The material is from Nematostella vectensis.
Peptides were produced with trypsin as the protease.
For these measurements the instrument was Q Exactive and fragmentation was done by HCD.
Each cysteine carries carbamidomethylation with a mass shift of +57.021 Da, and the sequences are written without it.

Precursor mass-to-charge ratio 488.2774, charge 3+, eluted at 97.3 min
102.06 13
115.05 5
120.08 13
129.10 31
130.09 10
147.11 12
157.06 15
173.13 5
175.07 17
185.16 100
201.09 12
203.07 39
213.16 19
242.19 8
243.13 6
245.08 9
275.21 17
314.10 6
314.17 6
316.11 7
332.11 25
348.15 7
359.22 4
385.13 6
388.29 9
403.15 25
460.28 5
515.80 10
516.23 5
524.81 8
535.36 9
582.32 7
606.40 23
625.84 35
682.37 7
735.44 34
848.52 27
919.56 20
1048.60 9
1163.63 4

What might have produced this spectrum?
VISDEALEAFLKK
How sure: 0.99

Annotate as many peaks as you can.
147.11 (y1), 275.21 (y2), 388.29 (y3), 535.36 (y4), 606.40 (y5), 735.44 (y6), 848.52 (y7), 919.56 (y8), 460.28 (y8²⁺), 1048.60 (y9), 524.81 (y9²⁺), 1163.63 (y10), 582.32 (y10²⁺), 625.84 (y11²⁺), 682.37 (y12²⁺), 213.16 (b2), 129.10 (y1-H2O), 130.09 (y1-NH3), 359.22 (y6-H2O²⁺), 515.80 (y9-H2O²⁺), 185.16 (a2), 175.07 (internal SD-CO), 201.09 (internal EA), 203.07 (internal SD), 242.19 (internal LK), 243.13 (internal LE), 245.08 (internal DE), 314.10 (internal SDE-H2O), 314.17 (internal EAL), 316.11 (internal DEA), 332.11 (internal SDE), 348.15 (internal EAF), 403.15 (internal SDEA), 102.06 (E immonium), 120.08 (F immonium)

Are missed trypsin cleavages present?
The missed-cleavage count is 1, with no cut after K12.